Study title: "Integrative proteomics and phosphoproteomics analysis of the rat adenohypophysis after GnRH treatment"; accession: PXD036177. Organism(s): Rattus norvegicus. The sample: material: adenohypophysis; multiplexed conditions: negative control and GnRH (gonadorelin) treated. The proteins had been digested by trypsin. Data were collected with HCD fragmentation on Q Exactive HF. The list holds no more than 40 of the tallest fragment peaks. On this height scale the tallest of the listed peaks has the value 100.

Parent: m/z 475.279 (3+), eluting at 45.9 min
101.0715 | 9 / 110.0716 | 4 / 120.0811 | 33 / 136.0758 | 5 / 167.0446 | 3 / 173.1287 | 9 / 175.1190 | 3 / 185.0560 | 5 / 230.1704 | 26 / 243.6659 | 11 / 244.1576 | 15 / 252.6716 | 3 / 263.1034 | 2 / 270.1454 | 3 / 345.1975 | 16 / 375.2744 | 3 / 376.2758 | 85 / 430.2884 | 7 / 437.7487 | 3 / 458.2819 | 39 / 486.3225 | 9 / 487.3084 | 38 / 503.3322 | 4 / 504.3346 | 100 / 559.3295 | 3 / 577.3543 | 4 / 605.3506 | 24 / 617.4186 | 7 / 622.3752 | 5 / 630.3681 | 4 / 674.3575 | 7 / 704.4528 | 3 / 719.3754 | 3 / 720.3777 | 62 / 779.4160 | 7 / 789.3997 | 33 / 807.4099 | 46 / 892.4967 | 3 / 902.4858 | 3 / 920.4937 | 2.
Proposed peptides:
1. (+229.16)-DIFDSLQK(+229.16)	99%
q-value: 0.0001; Measured neutral mass: 1422.815 Da
Marked peaks: Imm-Q = 101.0715 | Imm-F = 120.0811 | intact tag = 230.1704 | y2-NH3^2 = 244.1576 | y2^2 = 252.6716 | int FD = 263.1034 | b1 = 345.1975 | y1 = 376.2758 | a2 = 430.2884 | b2 = 458.2819 | y2-H2O = 486.3225 | y2-NH3 = 487.3084 | y2 = 504.3346 | a3 = 577.3543 | b3 = 605.3506 | y3 = 617.4186 | y4 = 704.4528 | b4 = 720.3777 | a5 = 779.4160 | b5-H2O = 789.3997 | b5 = 807.4099 | a6 = 892.4967 | b6-H2O = 902.4858 | b6 = 920.4937